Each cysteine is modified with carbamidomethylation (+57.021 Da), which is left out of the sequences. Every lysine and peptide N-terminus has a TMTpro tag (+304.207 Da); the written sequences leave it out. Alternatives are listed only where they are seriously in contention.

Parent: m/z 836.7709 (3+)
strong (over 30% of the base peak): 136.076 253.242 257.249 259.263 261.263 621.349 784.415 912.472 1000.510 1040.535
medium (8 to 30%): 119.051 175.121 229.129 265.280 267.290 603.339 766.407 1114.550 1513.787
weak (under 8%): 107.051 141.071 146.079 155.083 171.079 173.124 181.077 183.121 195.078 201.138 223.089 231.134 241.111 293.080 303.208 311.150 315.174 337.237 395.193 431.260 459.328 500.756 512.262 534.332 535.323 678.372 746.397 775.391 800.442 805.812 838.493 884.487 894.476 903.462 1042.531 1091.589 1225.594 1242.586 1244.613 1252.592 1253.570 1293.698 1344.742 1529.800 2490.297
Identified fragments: Y immonium = 136.076 | y9 = 1000.510 | b5 = 784.415 | b6 = 912.472 | b7 = 1040.535 | b4 = 621.349 | y10 = 1114.550 | y1 = 175.121 | b4-H2O = 603.339 | b5-H2O = 766.407 | y7 = 775.391 | y9++ = 500.756 | b6-H2O = 894.476 | y11 = 1242.586 | y11-NH3 = 1225.594 | y8 = 903.462
Shortlist:
* ASASYQQLLQNPQEAEASLR (0.99)
Molecular formula: C101[13C]7H175N29[15N]2O37
Precursor mass error: -1.3 ppm
Bonds covered: 10 of 19
Neutral mass: 2507.291 Da
Order taken from the database: A1-S4, E14-L19

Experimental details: Organism: Cricetulus griseus. Recorded for this sample: run type: fraction series; strain: CHO-K1 GS; material: cells; extract: tryptic peptides, high pH reversed-phase fraction; fraction: fraction 2. The digestion used trypsin. Recorded on timsTOF Pro.